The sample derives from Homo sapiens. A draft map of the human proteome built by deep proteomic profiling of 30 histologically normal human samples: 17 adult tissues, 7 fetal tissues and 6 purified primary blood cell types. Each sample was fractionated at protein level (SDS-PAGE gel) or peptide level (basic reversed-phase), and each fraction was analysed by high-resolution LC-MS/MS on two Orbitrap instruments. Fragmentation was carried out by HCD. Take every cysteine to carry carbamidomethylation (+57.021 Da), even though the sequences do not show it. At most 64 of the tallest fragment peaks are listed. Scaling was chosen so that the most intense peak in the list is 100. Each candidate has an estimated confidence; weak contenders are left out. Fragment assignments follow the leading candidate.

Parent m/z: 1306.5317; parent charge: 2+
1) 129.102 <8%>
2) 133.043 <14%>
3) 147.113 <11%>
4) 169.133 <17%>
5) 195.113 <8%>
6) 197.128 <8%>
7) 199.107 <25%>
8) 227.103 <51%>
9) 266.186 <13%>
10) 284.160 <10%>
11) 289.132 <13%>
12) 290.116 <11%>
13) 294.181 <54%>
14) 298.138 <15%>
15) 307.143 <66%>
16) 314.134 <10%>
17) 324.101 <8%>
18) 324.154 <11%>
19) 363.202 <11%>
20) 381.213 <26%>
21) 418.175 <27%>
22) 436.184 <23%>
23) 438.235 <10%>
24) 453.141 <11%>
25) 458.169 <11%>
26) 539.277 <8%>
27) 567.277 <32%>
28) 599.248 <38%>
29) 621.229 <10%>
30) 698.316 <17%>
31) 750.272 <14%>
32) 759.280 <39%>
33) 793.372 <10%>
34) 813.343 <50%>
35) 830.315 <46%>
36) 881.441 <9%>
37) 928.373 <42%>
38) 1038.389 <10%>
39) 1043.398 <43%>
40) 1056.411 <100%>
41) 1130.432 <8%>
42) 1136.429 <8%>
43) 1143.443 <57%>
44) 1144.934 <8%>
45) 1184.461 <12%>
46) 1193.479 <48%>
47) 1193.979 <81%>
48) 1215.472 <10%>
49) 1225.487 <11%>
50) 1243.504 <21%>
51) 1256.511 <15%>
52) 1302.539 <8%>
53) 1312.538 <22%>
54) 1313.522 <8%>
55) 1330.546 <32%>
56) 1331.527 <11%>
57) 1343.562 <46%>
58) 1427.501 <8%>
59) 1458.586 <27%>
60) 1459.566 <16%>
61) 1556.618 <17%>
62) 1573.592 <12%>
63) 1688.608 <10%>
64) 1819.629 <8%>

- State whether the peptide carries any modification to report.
  Yes, list deamidation on N12.

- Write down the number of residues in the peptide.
  The peptide is 23 residues long.

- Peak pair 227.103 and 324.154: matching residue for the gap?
  The step is 97.051; proline (P) has residue mass 97.053 and matches it.

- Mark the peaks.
  y8 (1056.411); y21++ M+1 (1193.979); y2 (307.143); y9 (1143.443); PPV internal (294.181); b2 (227.103); y21++ (1193.479); y6 (830.315); y11 (1343.562); y5 (759.280); y4 (599.248); PPVSGE internal (567.277); y3-H2O (418.175); y12 (1458.586); PPVS internal (381.213); a2 (199.107); y3 (436.184); PV-CO internal (169.133); PEA internal (298.138); PEACYE internal (750.272); Imm-C(cam) (133.043); y2-H2O (289.132); PEAC internal (458.169); b3 (324.154); CYE internal (453.141); y2-NH3 (290.116); y1 (147.113); PPVSG internal (438.235); PVS internal (284.160); b8 (793.372); SPE internal (314.134); PEACY internal (621.229); PV internal (197.128); CY internal (324.101); PP internal (195.113); y20-NH3++ (1136.429); y1-H2O (129.102)

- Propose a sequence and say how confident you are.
  1. PEPPVSGEMDDN(+0.98)SLSPEACYECK | 0.99

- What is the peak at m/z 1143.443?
  m/z 1143.443: y9, the last 9 residues (SPEACYECK), charge 1+.

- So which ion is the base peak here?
  What appears at m/z 1056.411 is y8, namely the last 8 residues (PEACYECK), charge 1+.